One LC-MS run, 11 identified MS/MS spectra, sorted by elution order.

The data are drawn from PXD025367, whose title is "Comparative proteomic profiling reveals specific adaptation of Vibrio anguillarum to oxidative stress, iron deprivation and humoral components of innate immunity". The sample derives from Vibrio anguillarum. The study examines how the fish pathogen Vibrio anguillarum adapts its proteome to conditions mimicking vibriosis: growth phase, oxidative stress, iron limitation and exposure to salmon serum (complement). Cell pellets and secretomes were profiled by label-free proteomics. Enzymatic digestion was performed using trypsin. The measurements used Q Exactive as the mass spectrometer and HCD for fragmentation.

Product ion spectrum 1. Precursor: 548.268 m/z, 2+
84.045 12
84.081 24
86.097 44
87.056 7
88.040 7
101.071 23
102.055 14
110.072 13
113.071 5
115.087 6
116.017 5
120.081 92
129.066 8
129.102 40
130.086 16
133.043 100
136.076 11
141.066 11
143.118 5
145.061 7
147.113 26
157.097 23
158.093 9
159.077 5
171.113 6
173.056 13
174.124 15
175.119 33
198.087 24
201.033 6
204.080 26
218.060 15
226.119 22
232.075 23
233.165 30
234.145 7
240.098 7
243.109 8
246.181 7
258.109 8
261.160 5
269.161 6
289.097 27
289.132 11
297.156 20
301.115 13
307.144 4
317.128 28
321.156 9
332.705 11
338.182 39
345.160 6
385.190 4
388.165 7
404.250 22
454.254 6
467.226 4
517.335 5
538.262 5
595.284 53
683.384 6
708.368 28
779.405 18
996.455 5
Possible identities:
  VGC[Carbamidomethyl]ALGAEYR, 0.99
Modifications: carbamidomethylation on C3
Formula: C46H74N14O15S
Backbone bonds with an ion: 9 of 9
Organism: Vibrio anguillarum
Neutral mass: 1094.521 Da
Annotation: Imm-C(cam) (133.043), y5 (595.284), Imm-L/I (86.097), a2 (129.102), y2 (338.182), y1 (175.119), b3 (317.128), y6 (708.368), GC[Carbamidomethyl]A internal (289.097), b2 (157.097), y7 (779.405), Imm-E (102.055), Imm-E-H2O (84.045), Imm-Y (136.076), a3 (289.132), y1-NH3 (158.093), y2-NH3 (321.156), GAE internal (258.109), GAE-H2O internal (240.098), b4 (388.165), C[Carbamidomethyl]AL internal (345.160), y4 (538.262), y9 (996.455), y3 (467.226)

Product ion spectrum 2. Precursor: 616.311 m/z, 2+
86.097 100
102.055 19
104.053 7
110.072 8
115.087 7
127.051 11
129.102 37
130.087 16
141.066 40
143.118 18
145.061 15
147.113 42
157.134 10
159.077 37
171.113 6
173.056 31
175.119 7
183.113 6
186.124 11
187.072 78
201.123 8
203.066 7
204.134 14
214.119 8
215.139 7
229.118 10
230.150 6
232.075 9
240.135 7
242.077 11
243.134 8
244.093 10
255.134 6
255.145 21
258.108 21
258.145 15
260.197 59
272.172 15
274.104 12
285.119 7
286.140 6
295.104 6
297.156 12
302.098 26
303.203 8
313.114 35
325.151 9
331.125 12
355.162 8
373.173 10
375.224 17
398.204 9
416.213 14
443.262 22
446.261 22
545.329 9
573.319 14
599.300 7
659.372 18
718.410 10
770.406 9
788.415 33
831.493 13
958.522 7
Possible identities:
  ADSGIENVADLK, 0.99
Modifications: none
Formula: C51H86N14O21
Backbone bonds with an ion: 10 of 11
Neutral mass: 1230.607 Da
Annotation: Imm-L/I (86.097), b2 (187.072), y2 (260.197), y1 (147.113), a2 (159.077), y1-H2O (129.102), b4-H2O (313.114), y7 (788.415), y4 (446.261), Imm-E (102.055), y6 (659.372), GI-CO internal (143.118), y3 (375.224), y1-NH3 (130.087), SG internal (145.061), SGI internal (258.145), b4 (331.125), b3 (274.104), NV-CO internal (186.124), SG-H2O internal (127.051), DSGI internal (373.173), DL internal (229.118), EN internal (244.093), y7-H2O (770.406), y5 (545.329), DL-CO internal (201.123), IE internal (243.134), NV internal (214.119), SGI-H2O internal (240.135), IE-CO internal (215.139), y9 (958.522), DS internal (203.066), GI internal (171.113), VAD internal (286.140)

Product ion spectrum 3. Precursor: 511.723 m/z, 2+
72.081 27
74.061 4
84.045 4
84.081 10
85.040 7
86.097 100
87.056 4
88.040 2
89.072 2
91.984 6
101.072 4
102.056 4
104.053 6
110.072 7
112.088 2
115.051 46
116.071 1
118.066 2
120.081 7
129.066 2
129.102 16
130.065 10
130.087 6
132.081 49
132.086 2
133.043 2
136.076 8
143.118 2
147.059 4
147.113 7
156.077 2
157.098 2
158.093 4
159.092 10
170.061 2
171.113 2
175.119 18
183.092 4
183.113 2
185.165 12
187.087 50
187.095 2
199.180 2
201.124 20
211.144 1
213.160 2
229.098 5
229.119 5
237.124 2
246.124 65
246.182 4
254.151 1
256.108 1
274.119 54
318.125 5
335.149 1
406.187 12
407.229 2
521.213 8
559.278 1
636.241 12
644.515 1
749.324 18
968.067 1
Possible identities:
  SWLDDAC[Carbamidomethyl]R, 0.99
Modifications: carbamidomethylation on C7
Formula: C42H63N13O15S
Backbone bonds with an ion: 6 of 7
Neutral mass: 1021.431 Da
Annotation: Imm-L/I (86.097), a2 (246.124), b2 (274.119), LD-CO internal (201.124), y1 (175.119), y6 (749.324), y5 (636.241), y3 (406.187), Imm-W (159.092), y4 (521.213), y2-NH3 (318.125), LD internal (229.119), y1-NH3 (158.093), Imm-R-NH3 (112.088), Imm-C(cam) (133.043), Imm-D (88.040), y2 (335.149), b2-H2O (256.108)

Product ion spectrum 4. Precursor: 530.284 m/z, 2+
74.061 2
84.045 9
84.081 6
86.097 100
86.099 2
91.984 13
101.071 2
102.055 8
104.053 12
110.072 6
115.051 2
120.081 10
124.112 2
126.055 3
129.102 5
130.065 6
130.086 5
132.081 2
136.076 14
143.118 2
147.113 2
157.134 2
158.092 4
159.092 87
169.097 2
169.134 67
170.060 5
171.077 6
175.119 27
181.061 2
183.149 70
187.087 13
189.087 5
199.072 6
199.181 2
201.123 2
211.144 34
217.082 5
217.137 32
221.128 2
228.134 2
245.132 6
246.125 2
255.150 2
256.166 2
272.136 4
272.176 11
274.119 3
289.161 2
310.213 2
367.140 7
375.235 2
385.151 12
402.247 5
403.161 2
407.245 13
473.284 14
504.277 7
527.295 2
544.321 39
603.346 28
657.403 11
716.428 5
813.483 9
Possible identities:
  ESWIAAINR, 0.99
Modifications: none
Formula: C47H74N14O14
Backbone bonds with an ion: 7 of 8
Organism: Vibrio anguillarum
Neutral mass: 1058.553 Da
Annotation: Imm-L/I (86.097), Imm-W (159.092), y5 (544.321), y1 (175.119), y4 (473.284), b3-H2O (385.151), y6 (657.403), Imm-E-H2O (84.045), a1 (102.055), b2-H2O (199.072), y3 (402.247), b2 (217.082), a2 (189.087), y2-NH3 (272.136), y1-NH3 (158.092), SW internal (274.119), b3 (403.161), y2 (289.161), IAA internal (256.166), IN internal (228.134), y5-NH3 (527.295), SW-CO internal (246.125)
Looks chimeric with: LMPIVETVR (2+), giving b2 (245.132), y3 (375.235), y4 (504.277), y5 (603.346), y6 (716.428), y7 (813.483)

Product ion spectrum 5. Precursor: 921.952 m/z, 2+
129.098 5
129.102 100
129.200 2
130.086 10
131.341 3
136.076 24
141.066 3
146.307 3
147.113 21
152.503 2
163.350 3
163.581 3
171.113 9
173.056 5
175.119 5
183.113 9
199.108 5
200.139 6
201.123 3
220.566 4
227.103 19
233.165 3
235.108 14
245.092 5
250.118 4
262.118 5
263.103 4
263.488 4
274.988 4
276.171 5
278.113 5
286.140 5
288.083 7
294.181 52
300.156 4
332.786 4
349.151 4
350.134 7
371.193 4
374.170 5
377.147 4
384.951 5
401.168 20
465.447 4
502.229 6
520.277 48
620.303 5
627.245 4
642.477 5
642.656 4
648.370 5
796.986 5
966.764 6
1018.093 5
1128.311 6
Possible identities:
  LGDDFNYADLAKPEFK, 0.90
Modifications: none
Formula: C85H123N19O27
Backbone bonds with an ion: 7 of 15
Neutral mass: 1841.889 Da
Annotation: y1-H2O (129.102), y2 (294.181), y4 (520.277), Imm-Y (136.076), y1 (147.113), b4 (401.168), y1-NH3 (130.086), b2 (171.113), GDD internal (288.083), YAD internal (350.134), PEF internal (374.170), b3 (286.140), y5 (648.370), y2-H2O (276.171), NYA internal (349.151), DFN internal (377.147), ADLA internal (371.193), ADL internal (300.156)

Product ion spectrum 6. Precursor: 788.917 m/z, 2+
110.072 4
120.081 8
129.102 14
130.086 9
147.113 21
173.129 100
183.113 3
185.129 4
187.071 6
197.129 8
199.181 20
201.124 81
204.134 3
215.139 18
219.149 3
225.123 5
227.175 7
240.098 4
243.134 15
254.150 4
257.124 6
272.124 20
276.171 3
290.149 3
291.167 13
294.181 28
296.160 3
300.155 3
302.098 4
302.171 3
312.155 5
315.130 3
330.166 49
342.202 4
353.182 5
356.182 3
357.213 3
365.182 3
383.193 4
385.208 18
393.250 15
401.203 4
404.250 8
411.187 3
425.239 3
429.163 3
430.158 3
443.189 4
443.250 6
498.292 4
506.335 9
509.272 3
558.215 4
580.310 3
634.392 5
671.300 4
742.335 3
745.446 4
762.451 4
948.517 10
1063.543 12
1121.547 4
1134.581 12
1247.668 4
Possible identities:
  SLELADGEQQIVFK, 0.99
Modifications: none
Formula: C70H113N17O24
Backbone bonds with an ion: 11 of 13
Neutral mass: 1575.819 Da
Annotation: a2 (173.129), b2 (201.124), b3 (330.166), y2 (294.181), y1 (147.113), LE-CO internal (215.139), y3 (393.250), LE internal (243.134), y1-H2O (129.102), y9 (1063.543), y10 (1134.581), y8 (948.517), y4 (506.335), y1-NH3 (130.086), Imm-F (120.081), AD internal (187.071), QQ internal (257.124), b4 (443.250), b3-H2O (312.155), y5 (634.392), LE-H2O internal (225.123), DGE internal (302.098), y6 (762.451), GEQQ internal (443.189), LA internal (185.129), y11 (1247.668), GEQ internal (315.130), y2-H2O (276.171), LAD internal (300.155), DGEQ internal (430.158), b2-H2O (183.113), a3 (302.171), b4-H2O (425.239)
Looks chimeric with: LLDDPDTDLASFQK (2+), giving b2 (227.175), b3 (342.202), y4 (509.272), y5 (580.310), y10 (1121.547)

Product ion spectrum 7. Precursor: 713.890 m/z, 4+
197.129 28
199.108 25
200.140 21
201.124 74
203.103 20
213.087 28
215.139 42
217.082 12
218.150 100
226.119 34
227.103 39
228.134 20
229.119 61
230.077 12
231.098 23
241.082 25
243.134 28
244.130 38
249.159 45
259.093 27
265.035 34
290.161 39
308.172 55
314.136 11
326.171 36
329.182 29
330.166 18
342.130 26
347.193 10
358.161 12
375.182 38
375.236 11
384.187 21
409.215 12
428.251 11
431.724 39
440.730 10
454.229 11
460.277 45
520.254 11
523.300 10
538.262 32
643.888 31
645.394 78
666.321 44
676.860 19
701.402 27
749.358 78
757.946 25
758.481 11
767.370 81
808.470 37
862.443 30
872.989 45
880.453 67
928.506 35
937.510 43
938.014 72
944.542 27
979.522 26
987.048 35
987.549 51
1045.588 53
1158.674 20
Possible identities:
  GLHTEQTLVEETIDKLTGEIGKLEAK, 0.99
Modifications: none
Formula: C124H210N32O44
Backbone bonds with an ion: 19 of 25
Organism: Vibrio anguillarum
Neutral mass: 2851.531 Da
Annotation: y2 (218.150), b7 (767.370), b7-H2O (749.358), y6 (645.394), y2-NH3 (201.124), y17++ isotope (938.014), b8 (880.453), VE internal (229.119), b3 (308.172), y10 (1045.588), y18++ isotope (987.549), y16++ (872.989), y4 (460.277), b6 (666.321), y17++ (937.510), TL internal (215.139), b3-H2O (290.161), b8-H2O++ (431.724), b7-H2O++ (375.182), DK internal (244.130), y15++ (808.470), y17-H2O++ (928.506), y18++ (987.048), b5 (538.262), y12++ (643.888), b8-H2O (862.443), y3-H2O (329.182), TL-H2O internal (197.129), EI internal (243.134), TE-H2O internal (213.087), y13++ (701.402), y9 (944.542), EE internal (259.093), b9 (979.522), EE-H2O internal (241.082), y14++ (757.946), TE internal (231.098), b7++ (384.187), y2-H2O (200.140), y11 (1158.674), TE-CO internal (203.103), y3-NH3 (330.166), VEE internal (358.161), y7 (758.481), EIGK internal (428.251), b5-H2O (520.254), b8++ (440.730), y3 (347.193), y10++ (523.300)

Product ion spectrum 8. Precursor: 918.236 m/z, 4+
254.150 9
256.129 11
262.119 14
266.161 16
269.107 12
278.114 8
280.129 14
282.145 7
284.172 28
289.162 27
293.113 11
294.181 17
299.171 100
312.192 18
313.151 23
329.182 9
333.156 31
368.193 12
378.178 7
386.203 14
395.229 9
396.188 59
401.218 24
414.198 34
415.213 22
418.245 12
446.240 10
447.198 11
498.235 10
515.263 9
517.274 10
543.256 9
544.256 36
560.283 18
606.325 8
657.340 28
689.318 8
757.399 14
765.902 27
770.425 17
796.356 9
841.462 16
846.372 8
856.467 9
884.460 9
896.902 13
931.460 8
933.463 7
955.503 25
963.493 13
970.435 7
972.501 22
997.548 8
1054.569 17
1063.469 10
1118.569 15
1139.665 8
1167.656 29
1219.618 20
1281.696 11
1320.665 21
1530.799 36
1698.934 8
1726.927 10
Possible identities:
  INAFNPTADRPFVLGLPTGGTPLTTYNALIEMHK, 0.90
Modifications: none
Formula: C167H261N43O48S
Backbone bonds with an ion: 15 of 33
Organism: Vibrio anguillarum
Neutral mass: 3668.915 Da
Annotation: b3 (299.171), y4 (544.256), y13 (1530.799), PTGGT internal (414.198), NAF internal (333.156), y2 (284.172), b6 (657.340), y13++ (765.902), y8 (955.503), NPT internal (313.151), y18++ (972.501), y3 (415.213), y11 (1320.665), y10 (1219.618), LPT internal (312.192), b5 (560.283), LPT-H2O internal (294.181), y6 (770.425), y7 (841.462), y2-H2O (266.161), y9 (1118.569), FN internal (262.119), y18-H2O++ (963.493), MH internal (269.107), a4 (418.245), PTG internal (256.129), NAFN internal (447.198), b4 (446.240), b16 (1726.927), b5-NH3 (543.256), a16 (1698.934), YN internal (278.114), b3-NH3 (282.145)

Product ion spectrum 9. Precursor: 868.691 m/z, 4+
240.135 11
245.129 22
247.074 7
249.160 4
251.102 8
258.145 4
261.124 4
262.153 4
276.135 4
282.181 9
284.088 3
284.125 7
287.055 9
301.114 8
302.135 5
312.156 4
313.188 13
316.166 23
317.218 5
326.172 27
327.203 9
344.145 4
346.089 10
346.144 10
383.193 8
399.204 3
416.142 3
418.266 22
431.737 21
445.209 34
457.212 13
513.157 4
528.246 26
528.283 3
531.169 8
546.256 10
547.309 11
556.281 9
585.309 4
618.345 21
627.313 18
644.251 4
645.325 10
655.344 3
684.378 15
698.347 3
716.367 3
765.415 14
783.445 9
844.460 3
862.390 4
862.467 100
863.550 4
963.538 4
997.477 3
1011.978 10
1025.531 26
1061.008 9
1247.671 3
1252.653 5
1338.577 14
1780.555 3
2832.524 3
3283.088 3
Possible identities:
  GQDDDIMQQHGIKPIDMVVVNLYPFAETVAK, 0.90
Modifications: none
Formula: C154H243N39O48S2
Backbone bonds with an ion: 14 of 30
Organism: Vibrio anguillarum
Neutral mass: 3470.735 Da
Annotation: y8 (862.467), DMVV internal (445.209), PID internal (326.172), y9 (1025.531), PFA internal (316.166), PF internal (245.129), y4 (418.266), y6 (618.345), y8++ (431.737), y7 (765.415), b12 (1338.577), PIDM internal (457.212), VVN internal (313.188), y5 (547.309), PFAET internal (546.256), DDD internal (346.089), DMV internal (346.144), PFAETV internal (645.325), VNL internal (327.203), b19++ (1061.008), PIDMV internal (556.281), b5 (531.169), b3 (301.114), AET-H2O internal (284.125), DM internal (247.074), y11 (1252.653), y3 (317.218), AET internal (302.135), b6 (644.251), YP internal (261.124), DDI internal (344.145), b5-H2O (513.157), b4 (416.142), b3-NH3 (284.088), PIDMVV internal (655.344), y8-H2O (844.460)

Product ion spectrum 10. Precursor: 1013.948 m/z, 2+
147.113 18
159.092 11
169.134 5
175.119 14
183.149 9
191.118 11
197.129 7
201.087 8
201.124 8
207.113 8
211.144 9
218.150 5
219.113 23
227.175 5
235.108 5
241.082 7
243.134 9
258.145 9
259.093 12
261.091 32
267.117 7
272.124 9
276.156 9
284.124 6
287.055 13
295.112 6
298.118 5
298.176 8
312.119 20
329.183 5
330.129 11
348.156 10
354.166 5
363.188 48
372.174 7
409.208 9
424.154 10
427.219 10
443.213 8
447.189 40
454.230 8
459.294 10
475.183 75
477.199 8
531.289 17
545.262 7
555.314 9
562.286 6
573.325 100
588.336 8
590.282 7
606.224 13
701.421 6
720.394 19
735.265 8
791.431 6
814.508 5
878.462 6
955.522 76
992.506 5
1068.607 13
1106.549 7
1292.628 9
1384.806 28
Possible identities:
  [Gln->pyro-Glu]-QEAYMEWNNSAFPLSEK, 0.99
Modifications: cyclisation to pyroglutamate on the N-terminus
Formula: C91H127N21O30S
Backbone bonds with an ion: 14 of 16
Neutral mass: 2025.881 Da
Annotation: y5 (573.325), b4 (475.183), y3 (363.188), a4 (447.189), ME internal (261.091), AF internal (219.113), b3 (312.119), y6 (720.394), y1 (147.113), b5 (606.224), Imm-W (159.092), AF-CO internal (191.118), YME internal (424.154), PLSE internal (427.219), PL-CO internal (183.149), y2 (276.156), PL internal (211.144), y5-H2O (555.314), y2-H2O (258.145), y11 (1292.628), EA internal (201.087), b6 (735.265), AY-CO internal (207.113), PLS internal (298.176), LS internal (201.124), y10-NH3++ (545.262), b2 (241.082), YM-CO internal (267.117), y10 (1106.549), y8 (878.462), y7 (791.431), a3 (284.124), YM internal (295.112), y9 (992.506), AY internal (235.108)

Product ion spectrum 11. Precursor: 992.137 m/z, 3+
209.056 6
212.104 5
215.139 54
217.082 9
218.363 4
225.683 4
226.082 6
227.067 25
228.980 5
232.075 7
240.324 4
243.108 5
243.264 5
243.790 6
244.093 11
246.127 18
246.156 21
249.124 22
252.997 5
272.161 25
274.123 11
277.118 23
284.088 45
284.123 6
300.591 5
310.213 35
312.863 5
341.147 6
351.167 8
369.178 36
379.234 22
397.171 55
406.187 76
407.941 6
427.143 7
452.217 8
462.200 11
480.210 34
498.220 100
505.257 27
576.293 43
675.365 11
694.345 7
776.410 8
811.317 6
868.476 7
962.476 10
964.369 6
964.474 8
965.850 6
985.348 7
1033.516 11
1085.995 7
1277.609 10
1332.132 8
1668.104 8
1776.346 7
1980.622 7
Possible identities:
  ENGLTPVLC[Carbamidomethyl]IGESEAQNEAGETVAVC[Carbamidomethyl]AR, 0.90
Modifications: carbamidomethylation on C9 and carbamidomethylation on C26
Formula: C121H200N36O47S2
Backbone bonds with an ion: 9 of 27
Organism: Vibrio anguillarum
Neutral mass: 2973.389 Da
Annotation: b5-NH3 (498.220), y3 (406.187), b4-NH3 (397.171), LT internal (215.139), b3-NH3 (284.088), y5 (576.293), PVL internal (310.213), y4 (505.257), GLT internal (272.161), b2-NH3 (227.067), y2 (246.156), LC[Carbamidomethyl]-CO internal (246.127), y10 (1033.516), LC[Carbamidomethyl] internal (274.123), y6 (675.365), b2 (244.093), y9 (962.476), ES internal (217.082), y7 (776.410), b7-NH3 (694.345), C[Carbamidomethyl]A internal (232.075), b2-H2O (226.082), QN internal (243.108)